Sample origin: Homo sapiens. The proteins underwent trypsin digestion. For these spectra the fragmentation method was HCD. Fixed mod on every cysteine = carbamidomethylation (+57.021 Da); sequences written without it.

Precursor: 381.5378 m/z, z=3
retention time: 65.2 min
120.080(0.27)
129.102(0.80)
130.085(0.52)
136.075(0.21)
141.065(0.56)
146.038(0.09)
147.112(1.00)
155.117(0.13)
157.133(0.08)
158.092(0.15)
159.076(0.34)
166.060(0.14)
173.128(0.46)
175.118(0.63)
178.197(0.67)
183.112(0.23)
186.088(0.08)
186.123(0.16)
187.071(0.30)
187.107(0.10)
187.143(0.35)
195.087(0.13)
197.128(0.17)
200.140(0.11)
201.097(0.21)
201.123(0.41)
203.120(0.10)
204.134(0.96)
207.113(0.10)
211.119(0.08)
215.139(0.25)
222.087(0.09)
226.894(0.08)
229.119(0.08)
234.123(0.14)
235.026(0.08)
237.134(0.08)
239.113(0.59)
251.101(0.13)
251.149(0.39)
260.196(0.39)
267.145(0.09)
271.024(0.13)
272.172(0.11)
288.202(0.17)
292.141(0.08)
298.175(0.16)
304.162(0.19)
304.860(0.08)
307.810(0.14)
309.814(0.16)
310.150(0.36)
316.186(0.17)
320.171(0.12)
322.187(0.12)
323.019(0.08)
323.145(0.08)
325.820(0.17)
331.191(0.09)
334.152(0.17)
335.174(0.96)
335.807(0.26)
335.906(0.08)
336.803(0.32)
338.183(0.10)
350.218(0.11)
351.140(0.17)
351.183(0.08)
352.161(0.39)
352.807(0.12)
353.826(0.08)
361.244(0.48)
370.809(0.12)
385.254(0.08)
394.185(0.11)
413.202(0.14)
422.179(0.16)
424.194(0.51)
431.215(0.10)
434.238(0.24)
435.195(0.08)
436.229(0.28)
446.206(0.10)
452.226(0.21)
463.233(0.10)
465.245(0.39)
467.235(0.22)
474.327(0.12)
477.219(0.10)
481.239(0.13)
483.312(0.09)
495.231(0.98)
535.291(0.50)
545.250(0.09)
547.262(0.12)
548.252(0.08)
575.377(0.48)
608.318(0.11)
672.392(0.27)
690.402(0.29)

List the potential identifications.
{"THANALTVMGK": "99%"}

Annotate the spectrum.
y1-18	129.102
y1-17	130.085
y1	147.112
y2-18	186.123
y2-17	187.107
y2	204.134
a2	211.119
b2	239.113
b3-18	292.141
b3	310.150
internal HAN	323.145
y3	335.174
internal HANA	394.185
b4	424.194
y4	434.238
a5	467.235
b5-18	477.219
b5	495.231
y5	535.291
b6	608.318

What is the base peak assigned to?
The signal at m/z 147.112 is annotated y1: the last residue (K), charge 1+.